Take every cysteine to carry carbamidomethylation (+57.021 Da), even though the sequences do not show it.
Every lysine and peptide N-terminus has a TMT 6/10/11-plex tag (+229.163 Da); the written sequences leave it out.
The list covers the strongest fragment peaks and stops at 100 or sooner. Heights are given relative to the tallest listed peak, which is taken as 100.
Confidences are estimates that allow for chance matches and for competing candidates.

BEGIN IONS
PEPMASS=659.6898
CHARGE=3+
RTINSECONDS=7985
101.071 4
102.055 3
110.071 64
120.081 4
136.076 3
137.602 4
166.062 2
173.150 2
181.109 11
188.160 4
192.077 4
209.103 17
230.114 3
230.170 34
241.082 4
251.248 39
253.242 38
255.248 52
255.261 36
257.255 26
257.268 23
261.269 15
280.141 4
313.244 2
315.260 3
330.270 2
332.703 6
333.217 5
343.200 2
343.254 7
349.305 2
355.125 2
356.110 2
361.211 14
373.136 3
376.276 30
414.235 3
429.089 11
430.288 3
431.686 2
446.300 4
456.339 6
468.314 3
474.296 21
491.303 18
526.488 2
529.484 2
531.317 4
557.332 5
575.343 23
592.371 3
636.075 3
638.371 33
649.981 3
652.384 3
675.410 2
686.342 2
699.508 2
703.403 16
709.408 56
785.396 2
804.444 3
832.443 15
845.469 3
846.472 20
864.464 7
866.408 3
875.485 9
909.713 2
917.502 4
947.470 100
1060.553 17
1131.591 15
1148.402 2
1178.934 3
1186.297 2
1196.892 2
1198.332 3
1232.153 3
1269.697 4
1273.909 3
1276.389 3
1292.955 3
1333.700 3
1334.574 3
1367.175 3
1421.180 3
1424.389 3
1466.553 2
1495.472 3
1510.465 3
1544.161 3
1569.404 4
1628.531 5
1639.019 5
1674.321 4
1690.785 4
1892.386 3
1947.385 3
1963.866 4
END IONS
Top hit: MLTQEDIAHAFDK, 0.99
Elemental formula: C82[13C]8H143N19[15N]2O26S; Monoisotopic mass: 1976.0443 Da; Matched intensity: 56%; Protein: Programmed cell death protein 4 (A0A3Q2CAU8)
Fragment matches: 947.470 b6, 110.071 imm(H), 709.408 y4, 230.170 tag ion, 638.371 y3, 376.276 y1, 575.343 b3, 474.296 b2, 846.472 y5, 491.303 y2, 1060.553 b7, 209.103 internal-AH, 703.403 b4, 1131.591 b8, 832.443 b5, 361.211 b1, 181.109 internal-AH-CO, 333.217 a1, 557.332 b3-H2O, 280.141 internal-AHA, 446.300 a2, 917.502 y6, 120.081 imm(F), 101.071 imm(Q), 373.136 internal-QED, 804.444 a5, 102.055 imm(E), 230.114 internal-TQ, 675.410 a4, 355.125 internal-QED-H2O, 343.200 internal-LTQ

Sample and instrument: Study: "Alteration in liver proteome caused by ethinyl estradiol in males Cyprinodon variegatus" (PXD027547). The sample under study is from Cyprinodon variegatus. Recorded for this sample: run type: fraction series; material: liver; sex: male; TMT mix: 5 ethinyl estradiol 100 ng/L pools and 5 solvent control (DMSO) pools; time: 7 days exposure. The proteins underwent trypsin digestion. Instrument: LTQ Orbitrap Elite.